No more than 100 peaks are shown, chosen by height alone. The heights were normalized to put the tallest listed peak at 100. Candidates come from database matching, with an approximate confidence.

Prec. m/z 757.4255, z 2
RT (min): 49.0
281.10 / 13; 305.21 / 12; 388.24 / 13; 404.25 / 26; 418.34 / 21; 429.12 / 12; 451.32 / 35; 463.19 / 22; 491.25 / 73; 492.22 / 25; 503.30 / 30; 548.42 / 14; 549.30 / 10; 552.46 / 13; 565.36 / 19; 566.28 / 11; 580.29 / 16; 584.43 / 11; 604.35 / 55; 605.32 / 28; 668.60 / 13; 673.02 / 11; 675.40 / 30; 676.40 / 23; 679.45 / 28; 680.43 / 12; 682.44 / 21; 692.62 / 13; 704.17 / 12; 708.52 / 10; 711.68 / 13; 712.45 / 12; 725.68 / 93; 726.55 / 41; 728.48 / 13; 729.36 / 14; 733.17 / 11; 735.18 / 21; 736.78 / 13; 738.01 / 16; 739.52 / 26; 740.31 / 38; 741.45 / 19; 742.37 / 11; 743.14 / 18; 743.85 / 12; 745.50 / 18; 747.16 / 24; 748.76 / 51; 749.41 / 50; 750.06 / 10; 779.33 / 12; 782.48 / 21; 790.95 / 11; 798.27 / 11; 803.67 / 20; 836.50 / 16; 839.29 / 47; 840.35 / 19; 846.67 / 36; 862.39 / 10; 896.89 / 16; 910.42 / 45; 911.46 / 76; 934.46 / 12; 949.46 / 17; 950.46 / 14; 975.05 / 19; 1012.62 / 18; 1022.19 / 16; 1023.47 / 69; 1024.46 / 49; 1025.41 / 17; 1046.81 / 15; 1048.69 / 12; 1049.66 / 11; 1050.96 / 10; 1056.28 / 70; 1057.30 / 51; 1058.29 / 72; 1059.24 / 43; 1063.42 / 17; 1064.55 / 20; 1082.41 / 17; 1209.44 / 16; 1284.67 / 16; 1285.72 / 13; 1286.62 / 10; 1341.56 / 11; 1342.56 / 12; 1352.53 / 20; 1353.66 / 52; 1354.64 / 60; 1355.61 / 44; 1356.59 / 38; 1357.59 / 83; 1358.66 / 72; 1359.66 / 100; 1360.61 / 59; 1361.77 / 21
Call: [TMTpro]-WIAC[Carbamidomethyl]NNK[TMTpro]
Confidence: very strong
Elemental formula: C55[13C]14H110N14[15N]4O17S
Calculated mass: 1512.8368 Da
Share of listed intensity explained: 26%
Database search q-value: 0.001
Protein match: Voltage-dependent calcium channel subunit alpha-2/delta-4 (CACNA2D4, Q7Z3S7)
Position in protein: 444-450
Measured neutral mass: 1512.836 Da
Order not fixed by the main ion series: none
Marked peaks: 491.25 = b1 | 1023.47 = y6 | 604.35 = b2 | 748.76 = p-H2O^2 | 749.41 = p-NH3^2 | 1024.46 = y6 13C | 839.29 = y4 | 910.42 = y5 | 451.32 = y1 | 675.40 = b3 | 679.45 = y3 | 605.32 = b2 13C | 492.22 = b1 13C | 463.19 = a1 | 565.36 = y2 | 840.35 = y4 13C | 949.46 = b5 | 1063.42 = b6 | 680.43 = y3 13C

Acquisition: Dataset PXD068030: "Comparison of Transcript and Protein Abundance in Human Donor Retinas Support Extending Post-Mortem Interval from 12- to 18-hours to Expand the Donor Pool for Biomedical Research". Derived from Homo sapiens. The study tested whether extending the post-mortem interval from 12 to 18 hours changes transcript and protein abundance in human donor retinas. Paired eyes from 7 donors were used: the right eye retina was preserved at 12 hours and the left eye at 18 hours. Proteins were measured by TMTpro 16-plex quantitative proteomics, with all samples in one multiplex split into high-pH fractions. Sample conditions: material: retina (macular punch inferior to fovea); mixed in multiplex: post-mortem interval 12 h and 18 h, 7 donors; fraction: high pH fraction 33% acetonitrile. enzyme=trypsin. The fragmentation method was CID, and the measurements were made on Orbitrap Eclipse. MS2 resolution: low (0.5 m/z tolerance).